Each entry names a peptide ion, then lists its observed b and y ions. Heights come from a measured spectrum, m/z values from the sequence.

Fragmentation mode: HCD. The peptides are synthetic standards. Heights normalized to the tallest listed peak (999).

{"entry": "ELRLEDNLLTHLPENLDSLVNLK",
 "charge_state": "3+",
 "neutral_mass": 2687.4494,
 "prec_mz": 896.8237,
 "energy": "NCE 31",
 "peakList": [[147.113, 80, "y1"], [260.197, 70, "y2"], [374.240, 150, "y3"], [399.235, 20, "b3"], [435.719, 20, "b7²⁺"], [473.308, 80, "y4"], [492.261, 70, "b8²⁺"], [548.803, 30, "b9²⁺"], [586.392, 30, "y5"], [599.327, 100, "b10²⁺"], [621.340, 110, "y11²⁺"], [641.362, 20, "b5"], [667.857, 609, "b11²⁺"], [673.424, 130, "y6"], [677.882, 50, "y12²⁺"], [724.399, 430, "b12²⁺"], [746.412, 40, "y13²⁺"], [756.389, 160, "b6"], [772.925, 10, "b13²⁺"], [788.451, 50, "y7"], [796.936, 20, "y14²⁺"], [837.446, 30, "b14²⁺"], [870.432, 90, "b7"], [894.468, 90, "b15²⁺"], [901.535, 30, "y8"], [951.010, 40, "b16²⁺"], [967.041, 20, "y17²⁺"], [983.516, 170, "b8"], [1008.523, 90, "b17²⁺"], [1015.578, 70, "y9"], [1052.039, 100, "b18²⁺"], [1096.600, 220, "b9"], [1108.582, 70, "b19²⁺"], [1144.621, 50, "y10"], [1145.618, 30, "y20²⁺"], [1158.116, 40, "b20²⁺"], [1197.647, 440, "b10"], [1215.137, 60, "b21²⁺"], [1223.669, 30, "y21²⁺"], [1241.674, 999, "y11"], [1271.679, 10, "b22²⁺"], [1334.706, 80, "b11"], [1354.758, 110, "y12"], [1447.790, 120, "b12"], [1491.817, 30, "y13"], [1592.864, 20, "y14"]]}

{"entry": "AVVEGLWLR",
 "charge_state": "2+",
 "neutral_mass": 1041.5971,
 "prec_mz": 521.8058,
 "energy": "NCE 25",
 "peakList": [[171.113, 529, "b2"], [175.119, 50, "y1"], [270.181, 220, "b3"], [288.203, 50, "y2"], [399.224, 110, "b4"], [436.753, 450, "y7²⁺"], [456.245, 20, "b5"], [474.282, 180, "y3"], [486.287, 20, "y8²⁺"], [569.329, 30, "b6"], [587.366, 70, "y4"], [644.388, 729, "y5"], [755.409, 40, "b7"], [773.430, 759, "y6"], [872.499, 999, "y7"]]}

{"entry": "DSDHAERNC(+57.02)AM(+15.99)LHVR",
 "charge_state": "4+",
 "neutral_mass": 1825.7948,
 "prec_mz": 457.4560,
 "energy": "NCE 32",
 "peakList": [[175.119, 380, "y1"], [203.066, 200, "b2"], [206.127, 420, "y3²⁺"], [262.669, 140, "y4²⁺"], [274.187, 699, "y2"], [336.187, 30, "y5²⁺"], [362.474, 80, "b9³⁺"], [371.705, 20, "y6²⁺"], [391.531, 60, "y9³⁺"], [411.246, 999, "y3"], [434.545, 110, "y10³⁺"], [451.720, 20, "y7²⁺"], [455.152, 90, "b4"], [458.224, 460, "y11³⁺"], [463.192, 50, "b8²⁺"], [503.910, 549, "y12³⁺"], [524.330, 460, "y4"], [526.189, 70, "b5"], [542.253, 330, "y13³⁺"], [543.207, 420, "b9²⁺"], [571.263, 120, "y14³⁺"], [578.725, 470, "b10²⁺"], [586.792, 30, "y9²⁺"], [651.314, 100, "y10²⁺"], [652.243, 190, "b11²⁺"], [655.232, 30, "b6"], [671.366, 80, "y5"], [686.832, 480, "y11²⁺"], [742.403, 20, "y6"]]}

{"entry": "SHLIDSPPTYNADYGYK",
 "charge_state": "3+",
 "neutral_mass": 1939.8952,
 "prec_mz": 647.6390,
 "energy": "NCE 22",
 "peakList": [[147.113, 60, "y1"], [225.098, 260, "b2"], [310.176, 20, "y2"], [327.166, 40, "b6²⁺"], [338.182, 160, "b3"], [367.198, 120, "y3"], [375.693, 290, "b7²⁺"], [415.688, 40, "y7²⁺"], [424.219, 120, "b8²⁺"], [451.266, 90, "b4"], [474.743, 160, "b9²⁺"], [497.219, 160, "y8²⁺"], [530.261, 180, "y4"], [556.275, 70, "b10²⁺"], [566.293, 130, "b5"], [596.269, 120, "y10²⁺"], [613.296, 90, "b11²⁺"], [644.796, 689, "y11²⁺"], [645.288, 729, "y5"], [648.815, 160, "b12²⁺"], [653.325, 999, "b6"], [688.312, 30, "y12²⁺"], [706.328, 20, "b13²⁺"], [716.325, 330, "y6"], [750.378, 130, "b7"], [816.370, 10, "b15²⁺"], [830.368, 569, "y7"], [948.479, 180, "b9"], [993.431, 310, "y8"], [1094.479, 190, "y9"], [1111.542, 40, "b10"], [1191.532, 310, "y10"]]}

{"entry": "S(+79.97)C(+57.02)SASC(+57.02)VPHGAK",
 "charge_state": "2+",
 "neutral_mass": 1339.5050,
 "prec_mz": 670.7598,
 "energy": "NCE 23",
 "peakList": [[147.113, 70, "y1"], [218.150, 40, "y2"], [275.171, 170, "y3"], [328.036, 220, "b2"], [412.230, 50, "y4"], [415.068, 120, "b3"], [486.105, 90, "b4"], [507.245, 110, "y10²⁺"], [509.283, 999, "y5"], [573.137, 50, "b5"], [587.261, 240, "y11²⁺"], [608.352, 150, "y6"], [733.168, 30, "b6"], [768.382, 210, "y7"], [832.237, 110, "b7"], [855.414, 559, "y8"], [926.451, 270, "y9"], [1013.483, 230, "y10"], [1066.348, 90, "b9"], [1194.407, 70, "b11"]]}